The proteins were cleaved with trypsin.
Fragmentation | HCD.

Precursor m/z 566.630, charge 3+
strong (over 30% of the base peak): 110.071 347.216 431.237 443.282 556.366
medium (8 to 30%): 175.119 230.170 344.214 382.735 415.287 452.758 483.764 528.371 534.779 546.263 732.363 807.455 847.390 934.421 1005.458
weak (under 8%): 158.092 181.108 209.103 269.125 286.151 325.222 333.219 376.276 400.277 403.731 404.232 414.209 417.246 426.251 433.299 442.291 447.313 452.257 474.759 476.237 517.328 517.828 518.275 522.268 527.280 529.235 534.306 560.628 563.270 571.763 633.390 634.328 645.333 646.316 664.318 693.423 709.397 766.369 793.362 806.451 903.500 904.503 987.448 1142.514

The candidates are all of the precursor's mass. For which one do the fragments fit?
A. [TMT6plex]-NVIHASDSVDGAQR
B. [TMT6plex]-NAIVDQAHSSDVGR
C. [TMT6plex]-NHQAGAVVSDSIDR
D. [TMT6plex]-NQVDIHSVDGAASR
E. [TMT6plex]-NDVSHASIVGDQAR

A, [TMT6plex]-NVIHASDSVDGAQR. Matching the b and y ions to the spectrum gives 20 for A, 2 for B, 2 for C, 3 for D and 5 for E.

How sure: 99%
What each peak is: b3 = 556.366, b2 = 443.282, H immonium = 110.071, y4 = 431.237, b4²⁺ = 347.216, y9 = 934.421, y7 = 732.363, y10 = 1005.458, b1 = 344.214, y1 = 175.119, y5 = 546.263, a2 = 415.287, tag ion = 230.170, b7²⁺ = 483.764, y8 = 847.390, b5²⁺ = 382.735, a3 = 528.371, b8-H2O²⁺ = 518.275, int HA = 209.103, b6²⁺ = 426.251, y6 = 645.333, b8²⁺ = 527.280, b4 = 693.423, y2-NH3 = 286.151, b7-H2O²⁺ = 474.759, y1-NH3 = 158.092, y4-NH3 = 414.209, y11 = 1142.514, y10-H2O = 987.448, precursor-H2O³⁺ = 560.628, b6-H2O²⁺ = 417.246, y5-NH3 = 529.235, int HA-CO = 181.108, y11²⁺ = 571.763, b10²⁺ = 634.328